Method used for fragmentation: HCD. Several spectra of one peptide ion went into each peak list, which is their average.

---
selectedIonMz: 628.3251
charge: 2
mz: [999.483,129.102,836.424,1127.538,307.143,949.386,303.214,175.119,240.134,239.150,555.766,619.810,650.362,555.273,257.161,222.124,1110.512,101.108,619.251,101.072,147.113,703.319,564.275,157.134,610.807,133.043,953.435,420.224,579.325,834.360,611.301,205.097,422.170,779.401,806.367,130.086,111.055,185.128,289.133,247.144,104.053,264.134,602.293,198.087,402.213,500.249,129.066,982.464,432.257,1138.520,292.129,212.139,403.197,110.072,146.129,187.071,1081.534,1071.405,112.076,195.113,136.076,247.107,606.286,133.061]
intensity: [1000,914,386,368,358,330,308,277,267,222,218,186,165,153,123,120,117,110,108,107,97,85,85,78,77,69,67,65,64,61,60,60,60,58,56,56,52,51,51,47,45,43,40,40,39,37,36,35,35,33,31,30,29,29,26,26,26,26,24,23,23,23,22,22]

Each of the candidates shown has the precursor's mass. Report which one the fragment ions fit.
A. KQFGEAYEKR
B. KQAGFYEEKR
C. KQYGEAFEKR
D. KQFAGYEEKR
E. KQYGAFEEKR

The peptide is KQYGEAFEKR (C). The b and y ion matches total 10 for A, 10 for B, 16 for C, 10 for D and 13 for E.

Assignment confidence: firm
Marked peaks: 175.119 [y1], 303.214 [y2], 432.257 [y3], 579.325 [y4], 650.362 [y5], 779.401 [y6], 836.424 [y7], 999.483 [y8], 500.249 [y8++], 1127.538 [y9], 564.275 [y9++], 257.161 [b2], 420.224 [b3], 606.286 [b5], 953.435 [b8], 1081.534 [b9], 982.464 [y8-NH3], 1110.512 [y9-NH3], 555.273 [y9-H2O++], 555.766 [y9-NH3++], 239.150 [b2-H2O], 240.134 [b2-NH3], 402.213 [b3-H2O], 403.197 [b3-NH3], 101.108 [a1], 619.810 [prec-NH3++], 187.071 [internal-GE], 264.134 [internal-QY-CO], 292.129 [internal-QY], 101.072 [imm. Q], 136.076 [imm. Y]